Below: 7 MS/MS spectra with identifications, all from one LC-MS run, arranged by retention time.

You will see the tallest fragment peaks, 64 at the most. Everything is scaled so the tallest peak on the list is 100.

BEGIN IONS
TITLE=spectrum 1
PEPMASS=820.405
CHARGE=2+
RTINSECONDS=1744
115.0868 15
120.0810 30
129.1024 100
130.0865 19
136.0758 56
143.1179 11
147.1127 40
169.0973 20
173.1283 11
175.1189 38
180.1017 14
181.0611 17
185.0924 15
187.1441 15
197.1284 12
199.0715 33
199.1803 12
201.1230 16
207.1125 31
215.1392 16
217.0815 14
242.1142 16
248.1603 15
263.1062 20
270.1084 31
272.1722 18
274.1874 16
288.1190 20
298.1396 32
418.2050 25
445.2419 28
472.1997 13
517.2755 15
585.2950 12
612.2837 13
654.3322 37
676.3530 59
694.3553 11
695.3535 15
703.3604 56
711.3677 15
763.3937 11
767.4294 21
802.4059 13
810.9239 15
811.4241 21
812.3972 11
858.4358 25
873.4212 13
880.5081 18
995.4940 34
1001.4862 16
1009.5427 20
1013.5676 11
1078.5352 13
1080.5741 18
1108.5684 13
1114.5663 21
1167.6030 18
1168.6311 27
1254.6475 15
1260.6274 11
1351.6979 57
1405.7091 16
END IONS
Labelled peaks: 129.1024 y1-H2O; 136.0758 immonium Y; 703.3604 y12²⁺; 147.1127 y1; 995.4940 y8; 298.1396 int. PAE; 207.1125 a2; 120.0810 immonium F; 858.4358 y7; 130.0865 y1-NH3; 1405.7091 y12; 695.3535 int. PAEIHF; 711.3677 y6; 248.1603 y2; 1108.5684 y9; 694.3553 y12-H2O²⁺
Sequences that fit:
* AYPAEIHFVSYNTK - 99%

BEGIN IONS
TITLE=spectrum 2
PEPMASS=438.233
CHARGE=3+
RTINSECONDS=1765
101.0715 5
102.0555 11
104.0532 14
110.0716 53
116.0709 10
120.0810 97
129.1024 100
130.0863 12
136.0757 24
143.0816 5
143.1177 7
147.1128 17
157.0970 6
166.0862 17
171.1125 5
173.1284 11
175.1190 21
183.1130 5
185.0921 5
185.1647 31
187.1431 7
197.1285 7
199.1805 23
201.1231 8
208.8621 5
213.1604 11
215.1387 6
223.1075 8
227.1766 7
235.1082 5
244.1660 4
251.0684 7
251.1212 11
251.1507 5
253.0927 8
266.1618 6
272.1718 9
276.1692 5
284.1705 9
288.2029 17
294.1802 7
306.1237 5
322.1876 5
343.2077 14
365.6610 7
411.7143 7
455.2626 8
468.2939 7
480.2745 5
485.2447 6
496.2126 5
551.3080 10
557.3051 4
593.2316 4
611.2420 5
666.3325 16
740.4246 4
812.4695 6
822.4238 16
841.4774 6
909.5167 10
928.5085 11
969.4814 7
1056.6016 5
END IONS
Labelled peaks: 120.0810 immonium F; 110.0716 immonium H; 185.1647 a2; 175.1190 y1; 822.4238 y8; 666.3325 y6; 104.0532 immonium M; 343.2077 y3; 213.1604 b2; 551.3080 y5; 969.4814 y9; 411.7143 y8²⁺; 485.2447 y9²⁺; 480.2745 y4
Sequences that fit:
* LVMFGVDAHPAR - 99%

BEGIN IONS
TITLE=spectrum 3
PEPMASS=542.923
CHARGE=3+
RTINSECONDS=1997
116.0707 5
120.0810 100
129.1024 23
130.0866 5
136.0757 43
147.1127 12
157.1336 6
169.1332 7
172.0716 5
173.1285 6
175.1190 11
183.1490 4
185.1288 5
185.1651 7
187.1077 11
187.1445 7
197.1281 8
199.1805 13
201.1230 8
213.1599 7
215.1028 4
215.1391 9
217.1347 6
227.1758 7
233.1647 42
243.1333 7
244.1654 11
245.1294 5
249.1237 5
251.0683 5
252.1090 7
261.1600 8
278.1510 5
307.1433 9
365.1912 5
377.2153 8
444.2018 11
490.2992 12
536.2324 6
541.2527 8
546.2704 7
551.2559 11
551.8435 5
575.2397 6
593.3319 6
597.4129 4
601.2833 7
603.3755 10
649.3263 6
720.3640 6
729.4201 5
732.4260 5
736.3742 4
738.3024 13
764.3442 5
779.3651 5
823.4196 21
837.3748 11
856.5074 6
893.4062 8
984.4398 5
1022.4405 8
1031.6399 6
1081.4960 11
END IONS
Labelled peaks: 120.0810 immonium F; 136.0757 immonium Y; 233.1647 a2; 129.1024 y1-H2O; 738.3024 y5; 147.1127 y1; 444.2018 y3; 837.3748 y6; 1081.4960 y8; 307.1433 y2; 261.1600 b2; 541.2527 y8²⁺; 546.2704 b5; 217.1347 int. PF-CO; 575.2397 y4; 172.0716 int. GN; 245.1294 int. PF; 130.0866 y1-NH3; 984.4398 y7
Sequences that fit:
* FLGNNPFVYMHC(cam)K - 99%
Probably mixed in: NHIADIDEAIEEMK/3 at m/z 543.26, with 252.1090 b2; 278.1510 y2; 365.1912 b3; 551.2559 b5; 649.3263 y5; 720.3640 y6; 779.3651 b7

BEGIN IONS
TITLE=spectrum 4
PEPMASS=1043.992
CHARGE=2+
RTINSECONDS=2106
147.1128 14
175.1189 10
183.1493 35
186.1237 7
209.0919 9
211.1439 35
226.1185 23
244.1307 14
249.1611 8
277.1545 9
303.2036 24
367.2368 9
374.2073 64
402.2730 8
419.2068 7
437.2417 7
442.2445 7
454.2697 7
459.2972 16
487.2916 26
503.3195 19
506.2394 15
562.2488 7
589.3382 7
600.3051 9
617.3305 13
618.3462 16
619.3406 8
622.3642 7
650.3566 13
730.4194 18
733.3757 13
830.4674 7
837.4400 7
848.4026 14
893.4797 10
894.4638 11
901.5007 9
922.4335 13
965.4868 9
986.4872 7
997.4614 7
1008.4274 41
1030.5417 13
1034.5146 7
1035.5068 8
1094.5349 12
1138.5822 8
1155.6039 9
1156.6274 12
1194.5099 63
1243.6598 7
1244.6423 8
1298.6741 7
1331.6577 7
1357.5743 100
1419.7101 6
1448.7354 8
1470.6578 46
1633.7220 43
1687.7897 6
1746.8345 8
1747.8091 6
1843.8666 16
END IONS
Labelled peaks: 1357.5743 y11; 374.2073 int. PIY; 1194.5099 y10; 1470.6578 y12; 1633.7220 y13; 1008.4274 y9; 211.1439 int. PI; 183.1493 int. PI-CO; 487.2916 int. PIYI; 303.2036 y3; 226.1185 b2-H2O; 503.3195 y5; 730.4194 b6; 618.3462 y6; 1843.8666 y15; 147.1128 y1; 848.4026 y8; 244.1307 b2; 617.3305 b5; 733.3757 y7; 650.3566 int. PIYIY; 922.4335 y15²⁺; 893.4797 b7; 277.1545 int. IY; 600.3051 b5-NH3; 402.2730 y4; 249.1611 int. IY-CO; 589.3382 a5; 437.2417 b4-NH3; 454.2697 b4; 986.4872 y16²⁺
Sequences that fit:
* DKPIYIYWC(cam)DDDTVGVK - 99%

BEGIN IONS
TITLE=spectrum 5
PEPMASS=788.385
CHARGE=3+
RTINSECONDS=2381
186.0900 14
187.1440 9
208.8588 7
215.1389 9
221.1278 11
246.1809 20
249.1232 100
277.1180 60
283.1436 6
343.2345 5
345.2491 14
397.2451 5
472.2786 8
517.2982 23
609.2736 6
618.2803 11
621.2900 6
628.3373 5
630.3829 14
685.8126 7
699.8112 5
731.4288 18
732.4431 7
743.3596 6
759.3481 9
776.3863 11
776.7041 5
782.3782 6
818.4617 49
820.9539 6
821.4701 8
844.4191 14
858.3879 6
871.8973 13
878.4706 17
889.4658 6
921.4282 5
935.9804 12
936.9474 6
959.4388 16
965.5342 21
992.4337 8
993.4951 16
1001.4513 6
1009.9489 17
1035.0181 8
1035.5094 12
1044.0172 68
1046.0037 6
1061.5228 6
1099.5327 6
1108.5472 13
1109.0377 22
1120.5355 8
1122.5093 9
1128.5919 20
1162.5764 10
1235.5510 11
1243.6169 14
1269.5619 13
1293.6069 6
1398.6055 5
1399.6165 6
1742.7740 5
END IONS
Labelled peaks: 249.1232 a2; 1044.0172 y18²⁺; 277.1180 b2; 818.4617 y8; 517.2982 y5; 965.5342 y9; 246.1809 y2; 1128.5919 y10; 731.4288 y7; 878.4706 y15²⁺; 1009.9489 b17²⁺; 993.4951 y17²⁺; 630.3829 y6; 345.2491 y3; 1243.6169 y11; 1108.5472 y19²⁺; 1035.5094 y18-NH3²⁺; 935.9804 y16²⁺; 618.2803 b10²⁺; 1235.5510 b10; 215.1389 int. TI; 187.1440 int. TI-CO; 1035.0181 y18-H2O²⁺; 1120.5355 b9; 992.4337 b8; 782.3782 precursor-H2O³⁺; 609.2736 b10-H2O²⁺; 1099.5327 y19-H2O²⁺; 820.9539 y14²⁺; 858.3879 b14-H2O²⁺; 1399.6165 b11 isotope; 699.8112 b11²⁺; 1398.6055 b11
Sequences that fit:
* FETDDDRLKDYFSTIGDVVK - 99%

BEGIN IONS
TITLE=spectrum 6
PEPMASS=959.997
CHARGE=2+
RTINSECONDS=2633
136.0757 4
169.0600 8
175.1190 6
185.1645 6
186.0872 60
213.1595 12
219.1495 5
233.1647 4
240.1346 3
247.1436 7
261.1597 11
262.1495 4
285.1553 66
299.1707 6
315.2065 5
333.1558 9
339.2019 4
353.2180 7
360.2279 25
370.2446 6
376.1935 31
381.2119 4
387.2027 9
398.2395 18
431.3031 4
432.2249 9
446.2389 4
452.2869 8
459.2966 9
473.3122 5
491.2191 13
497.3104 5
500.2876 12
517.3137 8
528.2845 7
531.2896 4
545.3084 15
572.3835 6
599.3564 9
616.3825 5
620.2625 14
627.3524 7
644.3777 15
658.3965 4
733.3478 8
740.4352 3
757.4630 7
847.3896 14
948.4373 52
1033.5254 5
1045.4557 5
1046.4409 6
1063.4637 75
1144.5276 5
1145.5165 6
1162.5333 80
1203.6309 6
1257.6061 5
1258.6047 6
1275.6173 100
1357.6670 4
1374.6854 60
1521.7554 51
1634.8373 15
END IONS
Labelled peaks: 1275.6173 y11; 1162.5333 y10; 1063.4637 y9; 285.1553 b3; 1374.6854 y12; 186.0872 b2; 948.4373 y8; 1521.7554 y13; 376.1935 y3; 360.2279 int. VLF; 398.2395 b4; 644.3777 b6; 545.3084 b5; 1634.8373 y14; 620.2625 y5; 847.3896 y7; 491.2191 y4; 213.1595 int. VL; 261.1597 int. LF; 459.2966 int. VLFV; 169.0600 b2-NH3; 517.3137 a5; 733.3478 y6; 247.1436 int. FV; 627.3524 b6-NH3; 528.2845 b5-NH3; 757.4630 b7; 1258.6047 y11-H2O isotope; 175.1190 y1; 370.2446 a4; 1145.5165 y10-NH3; 185.1645 int. VL-CO; 1046.4409 y9-NH3; 1257.6061 y11-H2O; 616.3825 a6; 1045.4557 y9-H2O; 1144.5276 y10-H2O; 473.3122 int. LFVL; 219.1495 int. FV-CO; 262.1495 y2; 1357.6670 y12-NH3; 233.1647 int. LF-CO; 381.2119 b4-NH3; 740.4352 b7-NH3
Sequences that fit:
* GQVLFVLVDTNIEDNSR - 99%

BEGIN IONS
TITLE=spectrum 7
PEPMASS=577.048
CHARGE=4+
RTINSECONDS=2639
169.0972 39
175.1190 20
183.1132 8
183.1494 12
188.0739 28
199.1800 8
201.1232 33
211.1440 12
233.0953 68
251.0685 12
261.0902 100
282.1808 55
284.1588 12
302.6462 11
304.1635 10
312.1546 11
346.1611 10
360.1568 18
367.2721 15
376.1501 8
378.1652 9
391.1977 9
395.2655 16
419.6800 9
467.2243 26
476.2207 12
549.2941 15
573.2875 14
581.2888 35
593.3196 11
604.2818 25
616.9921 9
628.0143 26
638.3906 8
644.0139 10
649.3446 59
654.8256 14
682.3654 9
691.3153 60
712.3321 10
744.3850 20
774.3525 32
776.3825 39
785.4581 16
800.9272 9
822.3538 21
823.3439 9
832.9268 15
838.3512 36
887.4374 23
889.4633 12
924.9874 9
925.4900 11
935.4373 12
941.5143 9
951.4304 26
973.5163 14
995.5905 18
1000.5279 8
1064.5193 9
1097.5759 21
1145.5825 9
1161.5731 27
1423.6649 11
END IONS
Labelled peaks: 261.0902 b2; 233.0953 a2; 691.3153 y5; 649.3446 y16³⁺; 282.1808 int. PAL; 776.3825 y12²⁺; 169.0972 int. PA; 838.3512 y6; 581.2888 y9²⁺; 774.3525 y6-CH4SO; 1161.5731 y9; 951.4304 y7; 467.2243 y3; 604.2818 y4; 887.4374 y7-CH4SO; 1097.5759 y9-CH4SO; 175.1190 y1; 744.3850 y12-CH4SO²⁺; 360.1568 b3; 395.2655 int. PALI; 549.2941 y9-CH4SO²⁺; 832.9268 y13²⁺; 654.8256 y10²⁺; 973.5163 y16²⁺; 889.4633 y14²⁺; 476.2207 y7²⁺; 183.1494 int. PL-CO; 211.1440 int. PL; 1423.6649 y11; 593.3196 y14³⁺; 925.4900 y15²⁺ isotope; 302.6462 y4²⁺; 712.3321 y11²⁺; 346.1611 y5²⁺; 304.1635 y2; 616.9921 y15³⁺; 941.5143 y16-CH4SO²⁺; 800.9272 y13-CH4SO²⁺; 391.1977 int. KDF; 682.3654 y17³⁺; 1064.5193 y8; 924.9874 y15²⁺; 419.6800 y6²⁺; 638.3906 int. PALIKD
Sequences that fit:
* MEVPALIKDFPLLM(ox)SHYER - 99%

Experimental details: Organism: Pocillopora acuta. Recorded for this sample: material: whole larvae (pool of 10); time: planula larva. Peptides were produced with trypsin as the protease. The fragmentation method was HCD, and the measurements were made on Q Exactive HF.